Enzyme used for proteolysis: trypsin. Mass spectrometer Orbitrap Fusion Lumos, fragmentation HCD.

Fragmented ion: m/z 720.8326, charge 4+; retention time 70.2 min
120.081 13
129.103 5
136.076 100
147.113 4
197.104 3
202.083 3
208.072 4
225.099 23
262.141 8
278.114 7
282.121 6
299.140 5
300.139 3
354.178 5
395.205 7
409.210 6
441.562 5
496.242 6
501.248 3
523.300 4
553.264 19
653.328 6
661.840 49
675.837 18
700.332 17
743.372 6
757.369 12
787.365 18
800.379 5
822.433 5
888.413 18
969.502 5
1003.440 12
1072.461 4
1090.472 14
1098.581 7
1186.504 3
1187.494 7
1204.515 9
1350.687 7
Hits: {"SHGLKPMAFND(-h2o)GIYYNSDTSFGSFDK": "fairly high, 85%"}
Modified residues: dehydration on D11 | Elemental formula: C130H182N32O41S | Precursor mass error: +5.3 ppm | Cleavages seen: 19 of 25 | Observed mass: 2879.301 Da | Stretches of unproven order: S1-H2, P6-A8, N10-I13
Annotated peaks:
147.113  y1
262.141  y2
409.210  y3
496.242  y4
553.264  y5
700.332  y6
787.365  y7
888.413  y8
1003.440  y9
1090.472  y10
1204.515  y11
225.099  b2
282.121  b3
395.205  b4
523.300  b5
822.433  b8
969.502  b9
675.837  b13(2+)
757.369  b14(2+)
129.103  y1-18
1072.461  y10-18
1186.504  y11-18
1187.494  y11-17
197.104  a2
202.083  internal NS
278.114  internal YN
300.139  internal PMA
120.081  immonium F
136.076  immonium Y